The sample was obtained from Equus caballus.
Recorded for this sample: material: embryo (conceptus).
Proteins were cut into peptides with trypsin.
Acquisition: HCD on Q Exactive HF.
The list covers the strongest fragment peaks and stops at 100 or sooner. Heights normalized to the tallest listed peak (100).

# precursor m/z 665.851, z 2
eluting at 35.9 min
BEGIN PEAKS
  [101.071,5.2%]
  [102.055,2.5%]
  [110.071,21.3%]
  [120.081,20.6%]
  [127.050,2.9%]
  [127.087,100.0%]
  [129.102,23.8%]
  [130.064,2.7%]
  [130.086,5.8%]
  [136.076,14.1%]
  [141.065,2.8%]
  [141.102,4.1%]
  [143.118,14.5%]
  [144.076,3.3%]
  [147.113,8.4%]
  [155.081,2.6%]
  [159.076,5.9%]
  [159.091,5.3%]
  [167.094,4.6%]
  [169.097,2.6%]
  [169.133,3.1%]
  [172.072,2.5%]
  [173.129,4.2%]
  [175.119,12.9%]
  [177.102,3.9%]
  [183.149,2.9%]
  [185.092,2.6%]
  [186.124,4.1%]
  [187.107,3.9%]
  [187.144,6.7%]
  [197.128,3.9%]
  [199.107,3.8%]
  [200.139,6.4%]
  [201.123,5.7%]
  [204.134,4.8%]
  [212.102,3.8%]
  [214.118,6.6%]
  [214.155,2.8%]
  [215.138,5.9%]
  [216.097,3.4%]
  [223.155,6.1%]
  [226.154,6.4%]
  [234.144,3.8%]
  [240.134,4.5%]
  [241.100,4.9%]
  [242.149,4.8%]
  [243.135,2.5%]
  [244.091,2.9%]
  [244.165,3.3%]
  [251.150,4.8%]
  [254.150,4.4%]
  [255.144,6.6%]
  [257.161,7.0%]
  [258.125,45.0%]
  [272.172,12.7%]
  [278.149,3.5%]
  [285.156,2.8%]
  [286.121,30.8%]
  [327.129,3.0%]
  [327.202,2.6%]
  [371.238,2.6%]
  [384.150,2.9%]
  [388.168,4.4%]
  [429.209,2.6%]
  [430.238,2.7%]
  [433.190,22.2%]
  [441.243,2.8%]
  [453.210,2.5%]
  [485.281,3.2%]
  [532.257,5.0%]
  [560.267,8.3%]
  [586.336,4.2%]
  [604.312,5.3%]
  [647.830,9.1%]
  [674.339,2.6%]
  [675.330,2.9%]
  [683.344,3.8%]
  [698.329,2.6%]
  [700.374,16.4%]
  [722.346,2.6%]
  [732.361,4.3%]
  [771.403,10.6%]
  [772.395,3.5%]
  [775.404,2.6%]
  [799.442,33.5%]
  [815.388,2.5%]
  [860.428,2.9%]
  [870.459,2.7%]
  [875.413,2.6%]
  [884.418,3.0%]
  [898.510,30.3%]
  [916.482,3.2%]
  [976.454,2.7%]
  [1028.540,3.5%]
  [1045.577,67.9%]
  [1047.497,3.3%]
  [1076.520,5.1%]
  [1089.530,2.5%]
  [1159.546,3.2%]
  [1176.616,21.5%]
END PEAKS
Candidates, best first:
#1 [Carbamidomethyl]-PMFVVNTNVPR | 85%
Formula: C59H95N17O16S; Calculated mass: 1329.6863 Da; Share of listed intensity explained: 57%; Cleavages seen: 10 of 10; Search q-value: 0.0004; Protein: Macrophage migration inhibitory factor (MIF, F6S243); Species: Equus caballus; Observed mass: 1329.687 Da; Order not shown by the fragments: none
Peak assignments: 127.087 [a1] | 1045.577 [y9] | 258.125 [a2] | 799.442 [y7] | 286.121 [b2] | 898.510 [y8] | 433.190 [b3] | 1176.616 [y10] | 120.081 [immonium F] | 700.374 [y6] | 175.119 [y1] | 272.172 [y2] | 214.118 [internal-VN] | 255.144 [y2-NH3] | 532.257 [b4] | 586.336 [y5] | 186.124 [internal-VN-CO] | 197.128 [internal-VP] | 683.344 [y6-NH3] | 1028.540 [y9-NH3] | 216.097 [internal-NT] | 485.281 [y4] | 169.133 [internal-VP-CO] | 285.156 [y5-NH3²⁺] | 441.243 [y8-NH3²⁺] | 155.081 [b1] | 429.209 [internal-VNTN] | 371.238 [y3]